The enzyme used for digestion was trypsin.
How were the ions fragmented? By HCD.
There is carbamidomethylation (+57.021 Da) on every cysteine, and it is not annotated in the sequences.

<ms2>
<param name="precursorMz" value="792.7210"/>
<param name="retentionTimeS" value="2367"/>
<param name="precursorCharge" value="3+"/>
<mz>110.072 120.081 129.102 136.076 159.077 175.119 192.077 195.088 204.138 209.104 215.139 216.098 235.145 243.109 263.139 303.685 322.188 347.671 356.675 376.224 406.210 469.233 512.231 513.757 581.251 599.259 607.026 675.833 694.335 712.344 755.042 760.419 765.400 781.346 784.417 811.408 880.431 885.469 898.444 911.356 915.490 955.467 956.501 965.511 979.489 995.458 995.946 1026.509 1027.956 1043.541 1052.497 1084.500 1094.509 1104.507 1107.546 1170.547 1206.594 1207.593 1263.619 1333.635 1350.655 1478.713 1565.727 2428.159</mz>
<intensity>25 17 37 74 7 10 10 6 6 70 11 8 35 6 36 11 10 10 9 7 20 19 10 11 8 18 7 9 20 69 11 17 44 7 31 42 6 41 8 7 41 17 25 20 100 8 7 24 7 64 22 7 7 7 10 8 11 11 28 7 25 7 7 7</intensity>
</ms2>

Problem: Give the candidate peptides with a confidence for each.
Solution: HGSMVSLVSGASGYSATSTSSFKK
Conf.: near certain, 99%

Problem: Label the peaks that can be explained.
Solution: 784.417 = y7+, 885.469 = y8+, 956.501 = y9+, 1043.541 = y10+, 1206.594 = y11+, 1263.619 = y12+, 1350.655 = y13+, 675.833 = y13++, 1478.713 = y15+, 1565.727 = y16+, 195.088 = b2+, 512.231 = b5+, 599.259 = b6+, 712.344 = b7+, 356.675 = b7++, 811.408 = b8+, 406.210 = b8++, 898.444 = b9+, 955.467 = b10+, 1026.509 = b11+, 513.757 = b11++, 1170.547 = b13+, 1333.635 = b14+, 129.102 = y1-H2O+, 581.251 = b6-H2O+, 694.335 = b7-H2O+, 347.671 = b7-H2O++, 880.431 = b9-H2O+, 469.233 = b10-H2O++, 159.077 = int(AS), 216.098 = int(SGA), 110.072 = imm(H), 120.081 = imm(F), 136.076 = imm(Y), 1207.593 = y11+ isotope

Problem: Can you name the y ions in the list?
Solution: y7, y8, y9, y10, y11, y12, y13, y15 and y16.